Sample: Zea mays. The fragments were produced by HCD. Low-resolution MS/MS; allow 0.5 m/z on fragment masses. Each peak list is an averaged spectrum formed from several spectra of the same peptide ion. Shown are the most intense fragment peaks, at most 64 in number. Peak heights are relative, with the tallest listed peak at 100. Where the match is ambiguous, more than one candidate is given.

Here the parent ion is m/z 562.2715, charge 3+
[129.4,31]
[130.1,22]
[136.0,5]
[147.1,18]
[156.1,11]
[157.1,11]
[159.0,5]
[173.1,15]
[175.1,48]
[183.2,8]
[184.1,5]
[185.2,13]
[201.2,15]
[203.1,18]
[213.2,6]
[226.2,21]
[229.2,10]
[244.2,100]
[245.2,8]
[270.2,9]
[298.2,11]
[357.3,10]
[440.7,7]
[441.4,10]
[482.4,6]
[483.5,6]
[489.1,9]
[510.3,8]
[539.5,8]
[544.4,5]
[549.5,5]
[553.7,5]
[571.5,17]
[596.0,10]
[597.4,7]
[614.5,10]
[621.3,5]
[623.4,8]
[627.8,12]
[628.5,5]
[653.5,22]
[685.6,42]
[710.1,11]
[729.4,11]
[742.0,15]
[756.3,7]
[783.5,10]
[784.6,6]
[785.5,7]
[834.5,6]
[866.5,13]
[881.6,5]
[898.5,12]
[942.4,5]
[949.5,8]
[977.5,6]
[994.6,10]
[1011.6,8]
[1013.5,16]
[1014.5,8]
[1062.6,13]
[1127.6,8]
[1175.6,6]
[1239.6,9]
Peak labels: y1+ +K at 147.1, y2+ +P at 244.2, y3+ +L at 357.3, y5+ +WA at 614.5, y6+ +D at 729.4, y7+ +H at 866.5, y8+ +Q at 994.6, y9++ +M[Oxidation] at 571.5, y10++ +I at 627.8, y11++ +D at 685.6, y12++ +L at 742.0, y13++ +S at 785.5, b2+ +DS at 203.1, b5+ +LDI at 544.4, y2-H2O+ at 226.2, y5-NH3+ at 597.4, y8-NH3+ at 977.5, b3-H2O+ at 298.2, a2+ at 175.1, Imm-W at 159.0
Likeliest peptide: DSLDIM[Oxidation]QHDWALPK [0.99]
Matched intensity: 48%
Bond coverage: 12 of 13